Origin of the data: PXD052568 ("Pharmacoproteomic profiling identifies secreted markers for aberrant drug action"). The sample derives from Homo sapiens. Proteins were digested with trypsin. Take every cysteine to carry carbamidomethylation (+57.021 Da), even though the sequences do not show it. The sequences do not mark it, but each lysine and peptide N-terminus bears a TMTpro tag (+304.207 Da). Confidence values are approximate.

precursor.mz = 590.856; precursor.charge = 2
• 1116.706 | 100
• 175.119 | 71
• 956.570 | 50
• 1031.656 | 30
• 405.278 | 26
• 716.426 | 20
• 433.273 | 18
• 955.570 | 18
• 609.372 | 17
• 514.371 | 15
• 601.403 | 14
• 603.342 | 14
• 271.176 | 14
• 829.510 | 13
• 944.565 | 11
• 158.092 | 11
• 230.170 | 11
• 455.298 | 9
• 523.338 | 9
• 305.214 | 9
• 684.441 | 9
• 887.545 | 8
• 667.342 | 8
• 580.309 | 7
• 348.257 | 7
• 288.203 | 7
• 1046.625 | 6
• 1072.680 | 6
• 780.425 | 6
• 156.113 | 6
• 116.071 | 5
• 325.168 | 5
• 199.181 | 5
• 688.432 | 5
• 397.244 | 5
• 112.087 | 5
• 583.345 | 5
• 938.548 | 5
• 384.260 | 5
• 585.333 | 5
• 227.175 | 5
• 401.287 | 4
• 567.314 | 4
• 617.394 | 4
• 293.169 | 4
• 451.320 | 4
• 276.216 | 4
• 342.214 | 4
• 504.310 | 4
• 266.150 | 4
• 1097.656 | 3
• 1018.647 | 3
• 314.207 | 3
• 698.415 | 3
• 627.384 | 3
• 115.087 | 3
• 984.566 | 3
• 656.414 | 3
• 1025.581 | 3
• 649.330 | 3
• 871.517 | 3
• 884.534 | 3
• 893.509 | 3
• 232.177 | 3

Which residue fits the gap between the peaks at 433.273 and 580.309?
The spacing comes out at 147.036. That corresponds to methionine (M) with oxidation, residue mass 147.035.

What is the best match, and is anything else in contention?
QM(ox)SLLLR, 0.99

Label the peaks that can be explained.
175.119 [y1+]; 288.203 [y2+]; 401.287 [y3+]; 514.371 [y4+]; 601.403 [y5+]; 433.273 [b1+]; 580.309 [b2+]; 667.342 [b3+]; 780.425 [b4+]; 893.509 [b5+]; 158.092 [y1-NH3+]; 271.176 [y2-NH3+]; 384.260 [y3-NH3+]; 684.441 [y6-CH4SO+]; 603.342 [b3-CH4SO+]; 649.330 [b3-H2O+]; 716.426 [b4-CH4SO+]; 829.510 [b5-CH4SO+]; 405.278 [a1+]; 314.207 [int. SLL]; 112.087 [imm(R-NH3)]; 305.214 [intact tag]

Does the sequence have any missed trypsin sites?
No missed cleavages.

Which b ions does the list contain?
b1, b2, b3, b4 and b5.

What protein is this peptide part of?
ATP synthase F(1) complex subunit alpha, mitochondrial (ATP5F1A, P25705), residues 323 to 329.